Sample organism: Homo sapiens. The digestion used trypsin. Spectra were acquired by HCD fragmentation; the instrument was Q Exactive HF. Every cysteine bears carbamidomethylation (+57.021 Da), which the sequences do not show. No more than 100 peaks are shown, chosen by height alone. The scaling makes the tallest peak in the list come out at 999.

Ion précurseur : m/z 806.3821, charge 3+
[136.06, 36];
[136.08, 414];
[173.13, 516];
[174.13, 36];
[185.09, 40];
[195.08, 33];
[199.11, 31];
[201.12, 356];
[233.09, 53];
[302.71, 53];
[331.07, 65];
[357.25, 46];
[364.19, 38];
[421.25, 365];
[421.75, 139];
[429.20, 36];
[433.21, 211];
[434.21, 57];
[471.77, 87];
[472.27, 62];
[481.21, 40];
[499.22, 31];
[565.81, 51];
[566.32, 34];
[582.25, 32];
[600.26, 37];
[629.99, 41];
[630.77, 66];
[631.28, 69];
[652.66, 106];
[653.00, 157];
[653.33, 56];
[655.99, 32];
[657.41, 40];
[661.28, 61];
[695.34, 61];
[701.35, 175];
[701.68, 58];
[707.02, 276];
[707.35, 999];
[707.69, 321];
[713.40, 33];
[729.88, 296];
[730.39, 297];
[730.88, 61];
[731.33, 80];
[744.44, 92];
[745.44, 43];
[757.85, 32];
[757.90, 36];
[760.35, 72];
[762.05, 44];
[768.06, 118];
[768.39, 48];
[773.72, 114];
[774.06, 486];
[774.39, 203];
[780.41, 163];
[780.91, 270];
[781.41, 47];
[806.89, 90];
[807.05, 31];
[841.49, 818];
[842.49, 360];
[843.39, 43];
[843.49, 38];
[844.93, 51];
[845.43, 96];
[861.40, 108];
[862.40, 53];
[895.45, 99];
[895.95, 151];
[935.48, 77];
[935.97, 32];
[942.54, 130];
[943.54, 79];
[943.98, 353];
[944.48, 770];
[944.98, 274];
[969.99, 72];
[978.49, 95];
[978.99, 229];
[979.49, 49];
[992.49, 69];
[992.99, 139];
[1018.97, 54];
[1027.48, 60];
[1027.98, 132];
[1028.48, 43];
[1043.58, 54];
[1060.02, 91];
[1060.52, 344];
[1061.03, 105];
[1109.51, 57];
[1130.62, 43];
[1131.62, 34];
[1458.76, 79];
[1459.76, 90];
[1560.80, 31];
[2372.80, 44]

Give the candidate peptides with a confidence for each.
SLYS[Phospho]PTETPSGSSTTPSSGRPLK (prob. 99%)

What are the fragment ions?
357.25,y3
657.41,y6
744.44,y7
841.49,y8
421.25,y8^2+
942.54,y9
471.77,y9^2+
1043.58,y10
1130.62,y11
565.81,y11^2+
1458.76,y15
729.88,y15^2+
780.41,y16^2+
844.93,y17^2+
895.45,y18^2+
943.98,y19^2+
1027.48,y20^2+
201.12,b2
364.19,b3
978.49,y20-H3PO4^2+
1018.97,y20-NH3^2+
1060.02,y21-H3PO4^2+
433.21,b4-H3PO4
760.35,b7-H3PO4
861.40,b8-H3PO4
173.13,a2
773.72,prec-H3PO4^3+
185.09,int PS
199.11,int PT
331.07,int YS[Phospho]
429.20,int PTET
136.08,imm(Y)
174.13,a2 isotope
421.75,y8^2+ isotope
434.21,b4-H3PO4 isotope
472.27,y9^2+ isotope
566.32,y11^2+ isotope
730.39,y15^2+ isotope
730.88,y15^2+ 2nd isotope
745.44,y7 isotope
780.91,y16^2+ isotope
781.41,y16^2+ 2nd isotope
842.49,y8 isotope
843.49,y8 2nd isotope
845.43,y17^2+ isotope
862.40,b8-H3PO4 isotope
895.95,y18^2+ isotope
943.54,y9 isotope
944.48,y19^2+ isotope
944.98,y19^2+ 2nd isotope
1027.98,y20^2+ isotope
1028.48,y20^2+ 2nd isotope
1131.62,y11 isotope
1459.76,y15 isotope